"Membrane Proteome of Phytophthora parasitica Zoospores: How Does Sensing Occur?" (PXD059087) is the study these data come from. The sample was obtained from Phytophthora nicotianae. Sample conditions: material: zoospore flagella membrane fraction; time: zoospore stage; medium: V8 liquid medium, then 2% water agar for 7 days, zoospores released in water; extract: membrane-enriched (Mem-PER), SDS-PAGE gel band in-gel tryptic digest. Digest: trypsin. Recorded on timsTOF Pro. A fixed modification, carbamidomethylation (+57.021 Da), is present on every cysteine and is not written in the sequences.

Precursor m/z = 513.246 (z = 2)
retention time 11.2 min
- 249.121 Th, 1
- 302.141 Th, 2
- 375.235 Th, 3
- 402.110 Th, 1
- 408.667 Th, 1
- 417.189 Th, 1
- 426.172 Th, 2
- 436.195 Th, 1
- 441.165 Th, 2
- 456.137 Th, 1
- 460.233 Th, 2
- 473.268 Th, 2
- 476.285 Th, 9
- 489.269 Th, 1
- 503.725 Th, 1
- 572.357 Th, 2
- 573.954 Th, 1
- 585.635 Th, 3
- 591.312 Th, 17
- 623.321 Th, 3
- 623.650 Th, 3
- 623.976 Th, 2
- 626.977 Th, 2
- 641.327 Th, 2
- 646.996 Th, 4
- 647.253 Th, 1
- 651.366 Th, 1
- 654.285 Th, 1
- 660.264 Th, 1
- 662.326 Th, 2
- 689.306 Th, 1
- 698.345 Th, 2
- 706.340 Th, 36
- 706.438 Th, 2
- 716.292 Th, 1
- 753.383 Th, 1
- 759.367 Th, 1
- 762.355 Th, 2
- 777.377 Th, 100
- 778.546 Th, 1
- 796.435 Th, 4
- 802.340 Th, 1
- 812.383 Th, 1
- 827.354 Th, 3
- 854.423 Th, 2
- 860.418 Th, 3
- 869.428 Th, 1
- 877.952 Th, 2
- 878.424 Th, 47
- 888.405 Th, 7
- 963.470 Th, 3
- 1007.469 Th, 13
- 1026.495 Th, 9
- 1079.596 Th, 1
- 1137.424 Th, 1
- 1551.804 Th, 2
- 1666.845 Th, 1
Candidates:
#1 FTADDTTVR (confidence 99%)
Mods: none; Matched intensity: 67%; Backbone bonds with an ion: 6 of 8; Residues whose order the peaks leave open: T7-R9
Marked peaks:
- 249.121: b2
- 375.235: y3
- 476.285: y4
- 591.312: y5
- 689.306: y6-NH3
- 706.340: y6
- 759.367: y7-H2O
- 777.377: y7
- 860.418: y8-H2O
- 878.424: y8